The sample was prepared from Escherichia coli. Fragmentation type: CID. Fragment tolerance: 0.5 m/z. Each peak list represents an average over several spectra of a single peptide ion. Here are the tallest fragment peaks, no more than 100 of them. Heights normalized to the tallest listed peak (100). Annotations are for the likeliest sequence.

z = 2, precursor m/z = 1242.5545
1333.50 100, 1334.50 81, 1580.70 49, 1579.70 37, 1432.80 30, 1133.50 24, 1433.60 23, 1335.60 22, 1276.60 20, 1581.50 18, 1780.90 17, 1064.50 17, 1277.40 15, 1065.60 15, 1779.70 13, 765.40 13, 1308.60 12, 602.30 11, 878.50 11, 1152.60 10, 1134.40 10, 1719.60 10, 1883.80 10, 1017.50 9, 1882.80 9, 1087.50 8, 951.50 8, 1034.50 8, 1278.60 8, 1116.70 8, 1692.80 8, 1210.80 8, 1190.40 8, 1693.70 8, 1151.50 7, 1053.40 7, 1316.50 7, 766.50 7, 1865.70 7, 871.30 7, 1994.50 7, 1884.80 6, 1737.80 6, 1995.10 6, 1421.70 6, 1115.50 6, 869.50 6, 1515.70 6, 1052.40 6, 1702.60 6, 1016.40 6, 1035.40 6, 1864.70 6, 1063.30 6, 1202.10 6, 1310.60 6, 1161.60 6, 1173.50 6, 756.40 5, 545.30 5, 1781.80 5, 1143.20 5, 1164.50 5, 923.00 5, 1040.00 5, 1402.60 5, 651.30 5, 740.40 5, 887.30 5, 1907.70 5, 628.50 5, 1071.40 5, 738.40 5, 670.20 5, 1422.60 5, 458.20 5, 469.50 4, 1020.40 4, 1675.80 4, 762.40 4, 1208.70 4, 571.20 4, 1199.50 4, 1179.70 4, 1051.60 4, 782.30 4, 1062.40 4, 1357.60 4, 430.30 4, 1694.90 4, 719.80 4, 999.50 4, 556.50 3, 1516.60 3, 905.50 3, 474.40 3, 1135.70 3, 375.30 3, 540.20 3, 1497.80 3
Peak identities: 545.30 -> y5, 602.30 -> y6 +G, 765.40 -> y7 +Y, 878.50 -> y8 +L, 1064.50 -> y10 +GE, 1276.60 -> y12 +PD, 1333.50 -> y13 +G, 1432.80 -> y14 +V, 1579.70 -> y15 +M(+15.99), 1692.80 -> y16 +I, 1779.70 -> y17 +S, 905.50 -> b9, 1052.40 -> b10 +M(+15.99), 1151.50 -> b11 +V, 1882.80 -> b18, 1161.60 -> y11-H2O, 1316.50 -> y13-NH3, 1675.80 -> y16-NH3, 458.20 -> b5-H2O, 887.30 -> b9-H2O, 1034.50 -> b10-H2O, 1133.50 -> b11-H2O, 1402.60 -> b14-H2O, 766.50 -> y7 M+1, 1277.40 -> y12 M+1, 1334.50 -> y13 M+1, 1693.70 -> y16 M+1, 1883.80 -> b18 M+1
Proposed sequence: EAMGSTQSIM(+15.99)VGPDGELYGASDPR (confidence 0.99)
Mods: oxidation on M10
Calculated mass: 2483.0945 Da
Share of listed intensity explained: 48%
Protein's organism: Escherichia coli
Order not shown by the fragments: E1-Q7, P13-D14, G15-E16, A20-R24